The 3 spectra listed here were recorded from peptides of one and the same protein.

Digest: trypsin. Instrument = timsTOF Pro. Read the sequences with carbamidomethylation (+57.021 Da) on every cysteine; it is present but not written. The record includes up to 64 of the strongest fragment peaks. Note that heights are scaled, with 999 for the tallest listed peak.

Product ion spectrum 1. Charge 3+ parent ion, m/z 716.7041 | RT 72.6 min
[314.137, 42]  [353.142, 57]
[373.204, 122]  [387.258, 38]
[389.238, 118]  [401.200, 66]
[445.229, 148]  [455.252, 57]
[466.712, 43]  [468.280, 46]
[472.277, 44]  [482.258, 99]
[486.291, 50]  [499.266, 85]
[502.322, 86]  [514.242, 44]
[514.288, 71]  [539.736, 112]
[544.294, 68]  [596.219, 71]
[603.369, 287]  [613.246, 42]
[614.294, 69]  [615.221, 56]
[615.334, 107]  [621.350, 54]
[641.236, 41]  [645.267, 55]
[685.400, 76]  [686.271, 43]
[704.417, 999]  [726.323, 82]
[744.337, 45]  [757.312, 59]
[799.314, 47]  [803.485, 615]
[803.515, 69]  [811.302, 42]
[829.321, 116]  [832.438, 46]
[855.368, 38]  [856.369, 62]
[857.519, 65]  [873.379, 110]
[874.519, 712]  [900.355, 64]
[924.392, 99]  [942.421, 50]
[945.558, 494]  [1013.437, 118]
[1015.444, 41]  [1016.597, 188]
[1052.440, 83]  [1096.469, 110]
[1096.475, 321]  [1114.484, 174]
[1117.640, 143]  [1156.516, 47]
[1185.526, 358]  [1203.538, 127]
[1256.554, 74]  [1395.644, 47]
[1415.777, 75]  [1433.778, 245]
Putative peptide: ATLDVDEEGTTAAAVTTIEIK (99%)
What each peak is: y6 704.417, y8 874.519, y7 803.485, y9 945.558, b12-18 1185.526, y5 603.369, y10 1016.597, b11-18 1114.484, int. TTIE 445.229, y11 1117.640, b12 1203.538, a4 373.204, y3 389.238, b10-18 1013.437, b8 873.379, b5-18 482.258, y4 502.322, b7-18 726.323, b13-18 1256.554, b4 401.200, b7 744.337, b8-18 855.368

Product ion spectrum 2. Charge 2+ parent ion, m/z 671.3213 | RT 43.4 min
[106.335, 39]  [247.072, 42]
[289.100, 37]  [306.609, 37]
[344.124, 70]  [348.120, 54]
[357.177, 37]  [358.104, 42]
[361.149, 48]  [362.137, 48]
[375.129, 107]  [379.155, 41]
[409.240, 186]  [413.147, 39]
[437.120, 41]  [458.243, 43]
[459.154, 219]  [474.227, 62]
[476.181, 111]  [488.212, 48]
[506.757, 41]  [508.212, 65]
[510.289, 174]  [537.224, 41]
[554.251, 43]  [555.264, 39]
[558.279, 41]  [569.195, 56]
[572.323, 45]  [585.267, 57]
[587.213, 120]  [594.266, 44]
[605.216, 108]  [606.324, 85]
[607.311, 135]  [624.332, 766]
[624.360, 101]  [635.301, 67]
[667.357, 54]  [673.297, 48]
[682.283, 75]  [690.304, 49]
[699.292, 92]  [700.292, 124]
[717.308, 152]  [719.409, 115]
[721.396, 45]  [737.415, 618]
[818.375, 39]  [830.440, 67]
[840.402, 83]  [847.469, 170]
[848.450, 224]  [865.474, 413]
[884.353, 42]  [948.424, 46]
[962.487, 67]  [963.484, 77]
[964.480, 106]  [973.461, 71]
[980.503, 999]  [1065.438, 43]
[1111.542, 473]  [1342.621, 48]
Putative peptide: ETMDQINTYVK (99%)
What each peak is: y8 980.503, y5 624.332, y6 737.415, y9 1111.542, y7 865.474, y7-17 848.450, b4-18 459.154, y3 409.240, y4 510.289, y7-18 847.469, y5-17 607.311, b6-18 700.292, b5-18 587.213, y6-18 719.409, int. TMDQ 476.181, b5 605.216, int. MDQ 375.129, y5-18 606.324, y8-17 963.484, b3-18 344.124, y8-18 962.487, int. TMD 348.120, int. MDQI 488.212, b3 362.137, int. MD 247.072, int. DQI 357.177

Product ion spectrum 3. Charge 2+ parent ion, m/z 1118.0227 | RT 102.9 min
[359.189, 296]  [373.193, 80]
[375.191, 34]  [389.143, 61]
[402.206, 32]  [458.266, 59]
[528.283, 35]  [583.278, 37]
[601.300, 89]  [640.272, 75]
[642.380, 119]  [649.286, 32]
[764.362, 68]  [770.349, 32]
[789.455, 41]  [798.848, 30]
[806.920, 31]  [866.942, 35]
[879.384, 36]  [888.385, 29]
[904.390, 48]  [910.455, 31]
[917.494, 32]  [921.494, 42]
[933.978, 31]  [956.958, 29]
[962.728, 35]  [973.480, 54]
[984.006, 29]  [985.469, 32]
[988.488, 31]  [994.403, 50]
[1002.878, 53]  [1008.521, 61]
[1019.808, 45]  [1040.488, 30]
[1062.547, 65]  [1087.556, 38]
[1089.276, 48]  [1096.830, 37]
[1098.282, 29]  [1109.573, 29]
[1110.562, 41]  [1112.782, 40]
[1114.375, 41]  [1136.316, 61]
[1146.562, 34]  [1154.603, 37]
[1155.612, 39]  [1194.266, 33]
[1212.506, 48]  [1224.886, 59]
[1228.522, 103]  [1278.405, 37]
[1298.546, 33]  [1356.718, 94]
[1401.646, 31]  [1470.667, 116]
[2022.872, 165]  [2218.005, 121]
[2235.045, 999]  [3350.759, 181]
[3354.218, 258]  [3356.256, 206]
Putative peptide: VLCLDYDDSFSMFLAVPDK (99%)
What each peak is: y3 359.189, y17 2022.872, y6 642.380, b10 1228.522, b5 601.300, b3 373.193, b6 764.362, y4 458.266, b8 994.403, y7 789.455, y10 isotope 1155.612, y10 1154.603, b7 879.384

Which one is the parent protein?
Thyroxine-binding globulin (LOC109063184, A0A8C1XCG6, Cyprinus carpio).

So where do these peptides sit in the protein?
ETMDQINTYVK (161-171), VLCLDYDDSFSMFLAVPDK (248-266), ATLDVDEEGTTAAAVTTIEIK (347-367).

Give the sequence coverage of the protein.
51 out of 405 residues (13%).